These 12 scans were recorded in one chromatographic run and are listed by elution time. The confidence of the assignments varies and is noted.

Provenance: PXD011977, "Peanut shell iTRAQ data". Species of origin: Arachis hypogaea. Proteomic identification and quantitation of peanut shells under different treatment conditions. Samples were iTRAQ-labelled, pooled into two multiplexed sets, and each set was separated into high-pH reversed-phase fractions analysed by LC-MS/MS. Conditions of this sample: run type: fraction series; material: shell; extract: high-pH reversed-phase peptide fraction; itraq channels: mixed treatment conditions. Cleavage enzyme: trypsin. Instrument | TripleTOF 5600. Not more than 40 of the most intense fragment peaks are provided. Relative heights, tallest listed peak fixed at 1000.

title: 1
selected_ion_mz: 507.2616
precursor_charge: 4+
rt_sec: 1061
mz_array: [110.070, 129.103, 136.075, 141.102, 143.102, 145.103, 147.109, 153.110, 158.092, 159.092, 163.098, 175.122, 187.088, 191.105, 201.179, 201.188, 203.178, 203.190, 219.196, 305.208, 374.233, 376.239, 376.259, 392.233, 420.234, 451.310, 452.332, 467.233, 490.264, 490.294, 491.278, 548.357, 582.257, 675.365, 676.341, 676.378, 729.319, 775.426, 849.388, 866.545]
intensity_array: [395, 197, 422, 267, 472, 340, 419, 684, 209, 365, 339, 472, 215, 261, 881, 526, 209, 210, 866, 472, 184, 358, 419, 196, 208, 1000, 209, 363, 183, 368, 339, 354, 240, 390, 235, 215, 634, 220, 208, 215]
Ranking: unidentified

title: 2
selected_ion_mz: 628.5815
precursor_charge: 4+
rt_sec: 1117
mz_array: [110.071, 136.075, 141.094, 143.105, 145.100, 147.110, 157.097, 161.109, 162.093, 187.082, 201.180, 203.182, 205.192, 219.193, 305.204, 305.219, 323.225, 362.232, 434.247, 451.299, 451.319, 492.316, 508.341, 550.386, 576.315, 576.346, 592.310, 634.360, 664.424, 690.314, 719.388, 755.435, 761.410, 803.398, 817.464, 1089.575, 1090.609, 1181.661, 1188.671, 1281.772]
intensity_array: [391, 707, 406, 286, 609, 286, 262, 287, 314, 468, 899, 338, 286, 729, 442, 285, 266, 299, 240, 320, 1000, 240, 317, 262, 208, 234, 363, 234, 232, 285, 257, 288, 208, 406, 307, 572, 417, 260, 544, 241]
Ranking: unassigned

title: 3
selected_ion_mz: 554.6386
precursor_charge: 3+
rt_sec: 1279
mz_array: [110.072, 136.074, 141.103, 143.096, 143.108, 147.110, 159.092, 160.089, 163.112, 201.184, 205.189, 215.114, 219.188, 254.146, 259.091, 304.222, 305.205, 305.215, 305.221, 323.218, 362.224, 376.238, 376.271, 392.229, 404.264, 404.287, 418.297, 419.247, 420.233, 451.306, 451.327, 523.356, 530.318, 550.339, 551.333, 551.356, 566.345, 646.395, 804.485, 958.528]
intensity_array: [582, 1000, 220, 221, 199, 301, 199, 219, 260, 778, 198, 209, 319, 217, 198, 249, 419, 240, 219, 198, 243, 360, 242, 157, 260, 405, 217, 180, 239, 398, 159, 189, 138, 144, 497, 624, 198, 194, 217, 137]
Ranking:
#1 (itraq8)-VFPVGYEDK(itraq8) | fairly confident
Elemental formula: C64[13C]14H120N16[15N]2O21 | Calculated monoisotopic mass: 1660.9286 Da | Precursor error: -20.8 ppm | Explained intensity: 30% | Species: Arachis hypogaea | Stretches of unproven order: P3-G5, Y6-E7
Peak identities: imm. Y at 136.074 | tag ion at 305.215 | a1 at 376.271 | b1 at 404.287 | y8+++ at 420.233 | y1 at 451.327 | a2 at 523.356 | b2 at 551.356 | y2 at 566.345 | b5 at 804.485

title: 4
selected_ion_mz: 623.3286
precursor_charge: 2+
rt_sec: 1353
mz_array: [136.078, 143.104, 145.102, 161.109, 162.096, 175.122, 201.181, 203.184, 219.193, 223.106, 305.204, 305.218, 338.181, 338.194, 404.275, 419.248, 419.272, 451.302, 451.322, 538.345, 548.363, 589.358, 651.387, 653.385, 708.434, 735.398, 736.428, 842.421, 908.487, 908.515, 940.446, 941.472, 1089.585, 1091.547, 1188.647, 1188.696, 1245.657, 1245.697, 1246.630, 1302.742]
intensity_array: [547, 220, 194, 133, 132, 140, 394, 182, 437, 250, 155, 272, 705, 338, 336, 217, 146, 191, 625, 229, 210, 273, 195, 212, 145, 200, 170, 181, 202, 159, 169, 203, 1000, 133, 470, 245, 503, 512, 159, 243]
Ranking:
#1 (itraq8)-VIFEDYR | leaning
Peak identities: imm. Y at 136.078 | y1 at 175.122 | tag ion at 305.218 | y2 at 338.181 | b1 at 404.275 | y6 at 842.421 | b5 at 908.515 | parent at 1245.697

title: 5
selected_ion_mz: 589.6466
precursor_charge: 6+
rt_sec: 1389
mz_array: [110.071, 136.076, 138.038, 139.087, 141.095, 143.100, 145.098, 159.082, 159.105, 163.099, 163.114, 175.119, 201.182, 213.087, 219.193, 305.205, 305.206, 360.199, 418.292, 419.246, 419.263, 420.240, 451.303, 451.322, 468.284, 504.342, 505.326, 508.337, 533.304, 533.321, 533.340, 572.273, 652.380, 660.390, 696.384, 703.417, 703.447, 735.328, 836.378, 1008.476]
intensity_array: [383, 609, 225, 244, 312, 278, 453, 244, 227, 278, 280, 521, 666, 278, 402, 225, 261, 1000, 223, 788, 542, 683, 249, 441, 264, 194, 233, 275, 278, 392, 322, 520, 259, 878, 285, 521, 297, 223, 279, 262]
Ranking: no confident match

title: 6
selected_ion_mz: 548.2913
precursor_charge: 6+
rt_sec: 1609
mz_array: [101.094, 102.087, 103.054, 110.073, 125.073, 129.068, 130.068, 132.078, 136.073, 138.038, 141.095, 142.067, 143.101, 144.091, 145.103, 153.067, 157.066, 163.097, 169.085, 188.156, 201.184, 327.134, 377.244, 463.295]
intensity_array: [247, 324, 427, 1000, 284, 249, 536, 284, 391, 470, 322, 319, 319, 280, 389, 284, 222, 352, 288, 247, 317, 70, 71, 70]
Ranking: none found

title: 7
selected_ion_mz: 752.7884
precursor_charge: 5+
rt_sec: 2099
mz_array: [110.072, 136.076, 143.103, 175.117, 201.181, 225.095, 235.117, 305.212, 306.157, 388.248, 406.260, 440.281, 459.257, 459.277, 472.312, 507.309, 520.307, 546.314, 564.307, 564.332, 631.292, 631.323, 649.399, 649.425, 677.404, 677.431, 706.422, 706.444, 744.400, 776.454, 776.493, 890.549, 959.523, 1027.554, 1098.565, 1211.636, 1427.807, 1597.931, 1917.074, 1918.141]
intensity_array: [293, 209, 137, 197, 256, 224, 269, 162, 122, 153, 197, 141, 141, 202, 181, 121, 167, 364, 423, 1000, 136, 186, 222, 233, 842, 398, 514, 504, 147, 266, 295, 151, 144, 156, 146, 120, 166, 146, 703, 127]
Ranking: unidentified

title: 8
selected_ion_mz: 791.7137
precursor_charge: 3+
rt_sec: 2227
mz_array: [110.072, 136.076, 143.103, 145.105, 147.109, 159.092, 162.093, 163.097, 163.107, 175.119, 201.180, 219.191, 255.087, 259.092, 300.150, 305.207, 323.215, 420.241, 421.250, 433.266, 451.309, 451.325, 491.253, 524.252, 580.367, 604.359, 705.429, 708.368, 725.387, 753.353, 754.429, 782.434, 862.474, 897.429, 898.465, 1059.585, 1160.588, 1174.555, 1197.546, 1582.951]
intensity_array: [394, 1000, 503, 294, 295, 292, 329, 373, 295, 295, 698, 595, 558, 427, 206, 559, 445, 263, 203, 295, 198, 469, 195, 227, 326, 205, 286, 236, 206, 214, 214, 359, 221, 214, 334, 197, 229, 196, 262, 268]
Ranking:
#1 (itraq8)-QYWDYNVLDYEEK(itraq8) | fairly confident
Elemental formula: C96[13C]14H157N23[15N]2O33 | Calculated monoisotopic mass: 2372.1786 Da | Precursor error: -25.0 ppm | Explained intensity: 27% | Stretches of unproven order: Y2-W3, Y5-N6, V7-E11
Peak identities: imm. Y at 136.076 | imm. W at 159.092 | b1 at 433.266 | y1 at 451.325 | internal VLDY at 491.253 | y2 at 580.367 | a3 at 754.429 | b3 at 782.434 | b4 at 897.429 | b6 at 1174.555

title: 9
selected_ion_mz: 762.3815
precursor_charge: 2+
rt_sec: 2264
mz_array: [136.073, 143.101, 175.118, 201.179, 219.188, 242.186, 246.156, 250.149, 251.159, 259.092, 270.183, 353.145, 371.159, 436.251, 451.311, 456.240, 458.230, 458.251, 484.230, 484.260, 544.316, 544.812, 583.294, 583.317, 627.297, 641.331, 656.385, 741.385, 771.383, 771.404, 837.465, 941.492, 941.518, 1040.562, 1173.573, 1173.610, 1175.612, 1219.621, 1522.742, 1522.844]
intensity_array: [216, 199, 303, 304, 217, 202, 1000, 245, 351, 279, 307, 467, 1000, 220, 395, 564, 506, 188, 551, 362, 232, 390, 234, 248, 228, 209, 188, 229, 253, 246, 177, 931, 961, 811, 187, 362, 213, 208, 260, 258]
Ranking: no confident match

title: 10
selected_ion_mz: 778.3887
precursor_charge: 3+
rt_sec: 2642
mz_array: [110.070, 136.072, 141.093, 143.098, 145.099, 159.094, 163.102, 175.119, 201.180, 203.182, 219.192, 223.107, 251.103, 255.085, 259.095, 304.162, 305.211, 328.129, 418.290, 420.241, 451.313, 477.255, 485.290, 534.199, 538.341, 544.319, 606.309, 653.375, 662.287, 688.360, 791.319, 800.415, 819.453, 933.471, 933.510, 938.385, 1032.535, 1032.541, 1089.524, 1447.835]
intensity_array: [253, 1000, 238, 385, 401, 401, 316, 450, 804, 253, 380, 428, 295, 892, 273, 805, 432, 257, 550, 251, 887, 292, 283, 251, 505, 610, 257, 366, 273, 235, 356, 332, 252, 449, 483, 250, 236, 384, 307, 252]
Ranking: no peptide assigned

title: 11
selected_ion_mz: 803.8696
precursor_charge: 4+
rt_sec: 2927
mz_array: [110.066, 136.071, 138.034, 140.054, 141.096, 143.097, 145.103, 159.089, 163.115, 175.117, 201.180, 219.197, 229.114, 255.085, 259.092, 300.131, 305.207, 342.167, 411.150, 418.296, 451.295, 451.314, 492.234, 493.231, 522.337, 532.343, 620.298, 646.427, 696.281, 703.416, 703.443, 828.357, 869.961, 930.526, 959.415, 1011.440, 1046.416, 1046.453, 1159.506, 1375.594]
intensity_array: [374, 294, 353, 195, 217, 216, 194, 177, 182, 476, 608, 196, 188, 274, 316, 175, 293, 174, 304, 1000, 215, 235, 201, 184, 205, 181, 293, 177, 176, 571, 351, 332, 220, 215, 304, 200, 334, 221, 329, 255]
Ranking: no peptide assigned

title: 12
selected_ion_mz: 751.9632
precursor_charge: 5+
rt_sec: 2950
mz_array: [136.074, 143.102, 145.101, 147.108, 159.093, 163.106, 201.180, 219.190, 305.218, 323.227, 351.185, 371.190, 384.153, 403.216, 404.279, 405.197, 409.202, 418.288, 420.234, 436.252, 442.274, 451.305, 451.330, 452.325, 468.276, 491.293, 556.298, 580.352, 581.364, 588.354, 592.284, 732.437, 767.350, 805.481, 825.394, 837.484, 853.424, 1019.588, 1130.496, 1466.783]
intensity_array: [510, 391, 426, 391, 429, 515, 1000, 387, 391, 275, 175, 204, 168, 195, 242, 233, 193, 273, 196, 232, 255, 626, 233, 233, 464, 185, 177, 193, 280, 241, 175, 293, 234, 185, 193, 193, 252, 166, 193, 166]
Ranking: unassigned